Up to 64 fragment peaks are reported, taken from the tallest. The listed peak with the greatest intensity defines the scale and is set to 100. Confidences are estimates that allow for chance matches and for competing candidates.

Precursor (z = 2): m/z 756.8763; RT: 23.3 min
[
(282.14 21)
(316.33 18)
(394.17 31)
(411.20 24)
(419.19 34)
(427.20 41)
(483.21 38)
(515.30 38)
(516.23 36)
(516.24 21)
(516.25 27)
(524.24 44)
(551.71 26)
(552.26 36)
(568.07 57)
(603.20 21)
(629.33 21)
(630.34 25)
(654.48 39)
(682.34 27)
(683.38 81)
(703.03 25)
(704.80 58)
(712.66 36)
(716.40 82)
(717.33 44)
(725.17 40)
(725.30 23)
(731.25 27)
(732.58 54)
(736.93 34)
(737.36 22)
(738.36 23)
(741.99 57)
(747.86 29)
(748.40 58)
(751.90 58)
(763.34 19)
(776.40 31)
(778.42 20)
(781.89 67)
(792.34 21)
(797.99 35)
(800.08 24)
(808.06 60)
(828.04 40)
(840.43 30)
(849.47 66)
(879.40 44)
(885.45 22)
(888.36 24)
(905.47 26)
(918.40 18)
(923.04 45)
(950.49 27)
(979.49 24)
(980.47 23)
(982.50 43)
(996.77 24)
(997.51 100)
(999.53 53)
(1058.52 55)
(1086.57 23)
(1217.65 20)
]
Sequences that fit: {"TTHSPNVFLPQGQS": 0.90}
Mods: none | Chemical formula: C66H101N19O22 | Error: +0.8 ppm | Bond coverage: 6 of 13 | From protein: Nephrocystin-3 (Nphp3, Q7TNH6) | Precursor neutral mass: 1511.738 Da | Order taken from the database: T1-S4, N6-V7, Q11-S14
Interpreted peaks: 997.51 b_9 | 524.24 b_5 | 427.20 b_4 | 419.19 y_4 | 776.40 y_7 | 747.86 parent-H2O²⁺ | 979.49 b_9-H2O | 980.47 b_9-NH3 | 1086.57 y_10 | 737.36 b_7 | 629.33 y_6 | 516.24 y_5

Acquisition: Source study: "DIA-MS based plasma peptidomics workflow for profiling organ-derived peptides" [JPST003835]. Biological source: Mus musculus. The sample: material: liver; extract: endogenous peptide extract. Note that the peptides were measured with no protease digestion. Measured on timsTOF HT.